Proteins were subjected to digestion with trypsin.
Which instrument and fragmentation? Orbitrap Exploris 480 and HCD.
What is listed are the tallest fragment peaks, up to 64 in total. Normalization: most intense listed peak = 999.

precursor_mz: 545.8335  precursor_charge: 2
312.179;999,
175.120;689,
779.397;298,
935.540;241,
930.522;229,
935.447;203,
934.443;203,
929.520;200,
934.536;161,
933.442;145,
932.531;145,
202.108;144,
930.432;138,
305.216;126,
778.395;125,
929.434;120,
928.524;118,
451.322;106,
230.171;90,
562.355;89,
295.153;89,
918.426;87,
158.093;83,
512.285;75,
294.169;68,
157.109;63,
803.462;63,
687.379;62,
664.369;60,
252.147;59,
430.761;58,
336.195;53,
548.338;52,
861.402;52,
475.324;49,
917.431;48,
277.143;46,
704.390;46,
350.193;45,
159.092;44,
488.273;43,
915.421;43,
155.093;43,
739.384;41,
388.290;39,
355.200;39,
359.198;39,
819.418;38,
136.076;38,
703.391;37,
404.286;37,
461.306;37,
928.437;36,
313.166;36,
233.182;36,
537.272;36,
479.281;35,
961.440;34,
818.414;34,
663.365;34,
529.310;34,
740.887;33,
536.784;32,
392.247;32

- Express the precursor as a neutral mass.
  By the relation M = (m/z − 1.00728) × 2, M is 1089.652 Da.

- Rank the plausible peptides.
  [TMTpro]-VASPSGLR
Probability: 90%

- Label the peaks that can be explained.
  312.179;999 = unknown,
175.120;689 = y1,
779.397;298 = unknown,
935.540;241 = unknown,
930.522;229 = unknown,
935.447;203 = unknown,
934.443;203 = unknown,
929.520;200 = unknown,
934.536;161 = unknown,
933.442;145 = unknown,
932.531;145 = unknown,
202.108;144 = unknown,
930.432;138 = unknown,
305.216;126 = tag ion,
778.395;125 = unknown,
929.434;120 = unknown,
928.524;118 = unknown,
451.322;106 = unknown,
230.171;90 = unknown,
562.355;89 = b3,
295.153;89 = unknown,
918.426;87 = unknown,
158.093;83 = y1-NH3,
512.285;75 = y5-NH3,
294.169;68 = unknown,
157.109;63 = y1-H2O,
803.462;63 = b6,
687.379;62 = y7,
664.369;60 = unknown,
252.147;59 = unknown,
430.761;58 = unknown,
336.195;53 = unknown,
548.338;52 = unknown,
861.402;52 = unknown,
475.324;49 = b2,
917.431;48 = unknown,
277.143;46 = unknown,
704.390;46 = unknown,
350.193;45 = unknown,
159.092;44 = unknown,
488.273;43 = unknown,
915.421;43 = unknown,
155.093;43 = unknown,
739.384;41 = unknown,
388.290;39 = unknown,
355.200;39 = unknown,
359.198;39 = unknown,
819.418;38 = unknown,
136.076;38 = unknown,
703.391;37 = unknown,
404.286;37 = b1,
461.306;37 = unknown,
928.437;36 = unknown,
313.166;36 = unknown,
233.182;36 = unknown,
537.272;36 = unknown,
479.281;35 = unknown,
961.440;34 = unknown,
818.414;34 = unknown,
663.365;34 = unknown,
529.310;34 = y5,
740.887;33 = unknown,
536.784;32 = unknown,
392.247;32 = unknown

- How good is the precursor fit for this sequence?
  By calculation the m/z is 545.8306, which means an error of +5.3 ppm.

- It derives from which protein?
  ATP-sensitive inward rectifier potassium channel 10 (Kcnj10, Q9JM63), residues 336 to 343.